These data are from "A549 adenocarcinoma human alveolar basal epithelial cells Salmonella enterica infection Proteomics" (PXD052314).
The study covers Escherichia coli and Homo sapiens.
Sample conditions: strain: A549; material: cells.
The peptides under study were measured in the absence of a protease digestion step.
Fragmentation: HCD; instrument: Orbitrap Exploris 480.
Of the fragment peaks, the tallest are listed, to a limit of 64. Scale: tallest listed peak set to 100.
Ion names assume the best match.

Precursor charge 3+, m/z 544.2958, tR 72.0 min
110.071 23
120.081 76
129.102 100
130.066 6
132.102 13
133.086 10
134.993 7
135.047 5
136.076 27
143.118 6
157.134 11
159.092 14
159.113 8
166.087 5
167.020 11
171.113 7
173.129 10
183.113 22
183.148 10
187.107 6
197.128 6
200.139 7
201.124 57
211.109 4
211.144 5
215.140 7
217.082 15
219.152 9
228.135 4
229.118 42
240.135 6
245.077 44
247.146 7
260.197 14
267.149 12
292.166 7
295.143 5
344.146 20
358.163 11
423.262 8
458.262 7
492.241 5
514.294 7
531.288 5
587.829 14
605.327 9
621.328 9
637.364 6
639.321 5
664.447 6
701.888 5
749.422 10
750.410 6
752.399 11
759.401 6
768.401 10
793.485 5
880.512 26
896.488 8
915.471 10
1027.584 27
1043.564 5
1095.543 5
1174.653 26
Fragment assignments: y1+ = 132.102, y2+ = 260.197, y3+ = 423.262, y5+ = 664.447, y6+ = 793.485, y7+ = 880.512, y8+ = 1027.584, y8++ = 514.294, y9+ = 1174.653, y9++ = 587.829, y10++ = 637.364, y11++ = 701.888, y12++ = 759.401, b2+ = 229.118, b3+ = 358.163, b9+ = 1095.543, b2-H2O+ = 211.109, a2+ = 201.124, int SE = 217.082, int VF-CO = 219.152, int DE = 245.077, int VF = 247.146, int FF-CO = 267.149, int YK = 292.166, int FF = 295.143, int DEV = 344.146, int SEKI = 458.262, Imm-F = 120.081, Imm-Y = 136.076
Candidate: LDEVFFSEKIYKL (confident, 99%)
Chemical formula: C79H119N15O22; Theoretical neutral mass: 1629.8654 Da; Matched intensity: 57%; From protein: Proteasome subunit alpha type-4 (PSMA4, P25789); Residues: 56-68; Taxon: Homo sapiens; Neutral mass: 1629.866 Da